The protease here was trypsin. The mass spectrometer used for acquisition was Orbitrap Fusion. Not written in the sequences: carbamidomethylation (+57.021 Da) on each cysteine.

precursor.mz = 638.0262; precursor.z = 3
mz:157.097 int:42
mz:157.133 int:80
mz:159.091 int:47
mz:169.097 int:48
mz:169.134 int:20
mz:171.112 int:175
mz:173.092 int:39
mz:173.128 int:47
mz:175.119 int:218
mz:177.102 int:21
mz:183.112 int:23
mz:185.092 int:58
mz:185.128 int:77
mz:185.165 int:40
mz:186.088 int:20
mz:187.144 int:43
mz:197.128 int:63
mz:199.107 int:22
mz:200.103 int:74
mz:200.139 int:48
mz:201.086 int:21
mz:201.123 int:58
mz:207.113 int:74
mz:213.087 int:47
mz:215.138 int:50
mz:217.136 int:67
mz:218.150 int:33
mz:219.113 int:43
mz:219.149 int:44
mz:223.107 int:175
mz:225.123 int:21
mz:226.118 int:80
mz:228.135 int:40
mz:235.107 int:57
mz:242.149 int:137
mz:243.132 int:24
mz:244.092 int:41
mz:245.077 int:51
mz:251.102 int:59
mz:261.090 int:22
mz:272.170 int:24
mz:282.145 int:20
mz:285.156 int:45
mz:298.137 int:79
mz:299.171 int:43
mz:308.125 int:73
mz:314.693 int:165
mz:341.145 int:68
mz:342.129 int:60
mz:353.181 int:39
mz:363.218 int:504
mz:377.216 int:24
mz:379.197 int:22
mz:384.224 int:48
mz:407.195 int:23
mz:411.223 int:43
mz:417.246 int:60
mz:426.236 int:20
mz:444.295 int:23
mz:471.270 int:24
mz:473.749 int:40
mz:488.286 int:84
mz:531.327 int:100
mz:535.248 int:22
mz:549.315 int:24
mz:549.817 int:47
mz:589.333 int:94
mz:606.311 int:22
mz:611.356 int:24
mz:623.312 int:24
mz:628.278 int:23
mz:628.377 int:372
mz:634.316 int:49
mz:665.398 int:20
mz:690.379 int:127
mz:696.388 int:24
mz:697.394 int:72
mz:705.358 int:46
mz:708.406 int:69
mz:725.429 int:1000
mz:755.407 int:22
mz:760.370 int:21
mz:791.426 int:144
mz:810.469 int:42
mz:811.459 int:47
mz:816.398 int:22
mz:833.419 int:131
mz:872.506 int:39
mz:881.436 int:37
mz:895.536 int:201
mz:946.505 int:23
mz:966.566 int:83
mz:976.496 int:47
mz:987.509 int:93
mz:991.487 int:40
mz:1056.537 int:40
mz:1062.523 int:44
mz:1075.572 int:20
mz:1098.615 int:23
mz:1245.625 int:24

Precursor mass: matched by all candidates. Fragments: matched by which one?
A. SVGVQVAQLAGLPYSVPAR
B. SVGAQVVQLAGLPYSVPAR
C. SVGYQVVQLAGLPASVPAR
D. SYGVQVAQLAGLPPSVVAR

Chosen: D (SYGVQVAQLAGLPPSVVAR). For the b and y ions, the match counts are 1 for A, 1 for B, 6 for C and 17 for D.

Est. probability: 0.99
Marked peaks: 157.097 is internal GV | 157.133 is internal LA-CO | 175.119 is y1 | 185.092 is internal PS | 185.128 is internal LA | 200.103 is internal AQ | 200.139 is internal VQ-CO | 223.107 is a2 | 228.135 is internal VQ | 251.102 is b2 | 282.145 is internal PPS | 285.156 is internal GVQ | 299.171 is internal QVA | 308.125 is b3 | 314.693 is y6^2 | 363.218 is y7^2 | 379.197 is a4 | 384.224 is internal GVQV | 407.195 is b4 | 444.295 is y4 | 531.327 is y5 | 535.248 is b5 | 611.356 is y6-NH3 | 628.377 is y6 | 634.316 is b6 | 705.358 is b7 | 708.406 is y7-NH3 | 725.429 is y7 | 816.398 is b8-NH3 | 833.419 is b8 | 895.536 is y9 | 946.505 is b9 | 966.566 is y10 | 1056.537 is b11-H2O
Another precursor seems to contribute: GLAYMEPDELTTTALER (3+, m/z 637.31): 171.112 is b2 | 242.149 is b3 | 417.246 is y3 | 488.286 is y4 | 589.333 is y5 | 690.379 is y6 | 791.426 is y7 | 1245.625 is y11